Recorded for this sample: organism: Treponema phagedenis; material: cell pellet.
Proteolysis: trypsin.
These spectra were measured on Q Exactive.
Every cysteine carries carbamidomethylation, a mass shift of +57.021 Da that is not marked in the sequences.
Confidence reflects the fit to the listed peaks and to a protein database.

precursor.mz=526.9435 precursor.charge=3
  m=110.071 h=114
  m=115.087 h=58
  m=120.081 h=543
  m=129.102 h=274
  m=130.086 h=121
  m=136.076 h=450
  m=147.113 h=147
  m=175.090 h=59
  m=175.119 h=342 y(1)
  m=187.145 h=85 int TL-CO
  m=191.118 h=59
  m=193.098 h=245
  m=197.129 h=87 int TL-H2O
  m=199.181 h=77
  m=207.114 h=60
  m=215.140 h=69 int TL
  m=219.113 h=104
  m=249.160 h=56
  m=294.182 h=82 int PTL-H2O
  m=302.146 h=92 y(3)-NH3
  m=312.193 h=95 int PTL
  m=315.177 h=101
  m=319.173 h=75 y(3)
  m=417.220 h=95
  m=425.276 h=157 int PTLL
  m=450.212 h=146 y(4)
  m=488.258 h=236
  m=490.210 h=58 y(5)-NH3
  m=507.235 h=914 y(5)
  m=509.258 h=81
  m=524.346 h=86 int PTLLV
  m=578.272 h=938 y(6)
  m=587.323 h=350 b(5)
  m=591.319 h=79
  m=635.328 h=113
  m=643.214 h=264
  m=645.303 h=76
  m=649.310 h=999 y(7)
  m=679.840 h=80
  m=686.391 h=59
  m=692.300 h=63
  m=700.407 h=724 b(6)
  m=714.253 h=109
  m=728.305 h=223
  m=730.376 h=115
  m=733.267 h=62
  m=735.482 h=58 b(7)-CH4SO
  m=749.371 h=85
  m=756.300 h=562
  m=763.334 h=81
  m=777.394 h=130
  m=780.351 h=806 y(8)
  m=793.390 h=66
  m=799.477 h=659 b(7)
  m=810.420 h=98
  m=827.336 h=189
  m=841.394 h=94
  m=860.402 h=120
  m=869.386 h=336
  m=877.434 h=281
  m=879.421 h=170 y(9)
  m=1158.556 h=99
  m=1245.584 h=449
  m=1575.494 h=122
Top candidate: M(+15.99)KPTLLVMAAGMGSR
Confidence: 99%
Modifications: oxidation on M1
Chemical formula: C66H119N19O19S3
Monoisotopic mass: 1577.8092 Da
Precursor error: -0.3 ppm
Matched intensity: 51%
From protein: Nucleotidyl transferase domain-containing protein (FUT82_15020, A0A0B7GYW3)
Position in protein: 1-15
Observed mass: 1577.809 Da
Residues whose order the peaks leave open: M1-L5, G13-S14